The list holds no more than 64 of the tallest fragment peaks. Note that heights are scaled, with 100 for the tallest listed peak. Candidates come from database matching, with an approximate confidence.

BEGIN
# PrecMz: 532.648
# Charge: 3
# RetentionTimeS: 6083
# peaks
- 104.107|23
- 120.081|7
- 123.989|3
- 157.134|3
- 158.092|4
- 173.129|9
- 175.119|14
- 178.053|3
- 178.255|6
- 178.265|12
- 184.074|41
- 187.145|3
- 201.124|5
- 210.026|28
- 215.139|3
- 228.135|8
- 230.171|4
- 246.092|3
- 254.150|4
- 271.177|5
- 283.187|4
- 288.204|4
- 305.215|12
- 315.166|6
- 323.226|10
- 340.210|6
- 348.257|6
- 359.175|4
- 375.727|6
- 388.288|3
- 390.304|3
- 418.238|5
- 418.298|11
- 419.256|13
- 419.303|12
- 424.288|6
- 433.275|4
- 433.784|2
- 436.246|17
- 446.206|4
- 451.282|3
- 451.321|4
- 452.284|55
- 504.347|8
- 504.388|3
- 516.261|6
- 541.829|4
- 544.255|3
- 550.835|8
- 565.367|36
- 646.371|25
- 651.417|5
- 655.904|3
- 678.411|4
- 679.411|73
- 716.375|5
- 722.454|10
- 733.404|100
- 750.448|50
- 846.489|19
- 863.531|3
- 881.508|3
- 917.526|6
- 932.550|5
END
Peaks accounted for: 175.12: y1 | 288.20: y2 | 646.37: y5 | 733.40: y6 | 846.49: y7 | 917.53: y8 | 452.28: b1 | 565.37: b2 | 679.41: b3 | 750.45: b4 | 863.53: b5 | 158.09: y1-NH3 | 271.18: y2-NH3 | 516.26: y4-NH3 | 716.38: y6-NH3 | 932.55: b6-H2O | 424.29: a1 | 651.42: a3 | 722.45: a4 | 173.13: internal-LS-CO | 201.12: internal-LS | 228.14: internal-LN | 246.09: internal-NM | 315.17: internal-SLN | 359.18: internal-LNM | 446.21: internal-SLNM | 120.08: imm(F) | 305.22: cleaved tag
Rank 1: [TMTpro]-FLNALSLNMIR
Certainty: almost certain, 99%
Monoisotopic mass: 1594.9190 Da
Cleavages seen: 8 of 10
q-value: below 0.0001
Protein: 3-hydroxyisobutyryl-CoA hydrolase, mitochondrial (Hibch, Q8QZS1)
Protein positions: 55-65
Organism: Mus musculus
Order not shown by the fragments: L7-M9

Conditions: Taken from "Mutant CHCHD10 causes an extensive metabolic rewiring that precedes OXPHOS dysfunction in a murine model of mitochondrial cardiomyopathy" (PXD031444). Sample: Mus musculus. Sample details: material: heart. Digested with trypsin. Acquisition: HCD on Orbitrap Fusion Lumos.